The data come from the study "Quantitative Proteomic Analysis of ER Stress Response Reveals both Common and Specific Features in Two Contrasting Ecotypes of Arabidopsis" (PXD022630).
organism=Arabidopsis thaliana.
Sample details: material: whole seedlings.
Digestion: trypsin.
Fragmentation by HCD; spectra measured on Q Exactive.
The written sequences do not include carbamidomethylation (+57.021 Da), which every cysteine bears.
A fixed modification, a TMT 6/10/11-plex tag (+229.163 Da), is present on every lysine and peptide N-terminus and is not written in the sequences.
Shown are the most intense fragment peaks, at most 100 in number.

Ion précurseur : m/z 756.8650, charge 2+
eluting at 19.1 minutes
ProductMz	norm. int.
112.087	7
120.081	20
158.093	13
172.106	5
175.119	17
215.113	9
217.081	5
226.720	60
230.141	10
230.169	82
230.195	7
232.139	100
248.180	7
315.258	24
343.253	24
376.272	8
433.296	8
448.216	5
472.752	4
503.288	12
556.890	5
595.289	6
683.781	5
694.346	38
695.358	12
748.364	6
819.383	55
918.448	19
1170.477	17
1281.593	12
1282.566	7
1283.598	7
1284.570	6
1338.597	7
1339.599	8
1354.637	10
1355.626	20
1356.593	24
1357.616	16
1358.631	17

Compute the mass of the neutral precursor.
1511.715 Da, from (m/z − 1.00728) × 2.

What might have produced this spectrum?
ICGSGDVFTDGR (99%)

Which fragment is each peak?
112.087 R-NH3 immonium
120.081 F immonium
158.093 y1-NH3
175.119 y1
215.113 y2-NH3
217.081 internal TD
230.169 cleaved tag
232.139 y2
315.258 a1
343.253 b1
448.216 y4
503.288 b2
595.289 y5
694.346 y6
695.358 y6 isotope
748.364 precursor-NH3++
819.383 b6
918.448 b7
1170.477 y11
1281.593 b10
1338.597 b11
1339.599 b11 isotope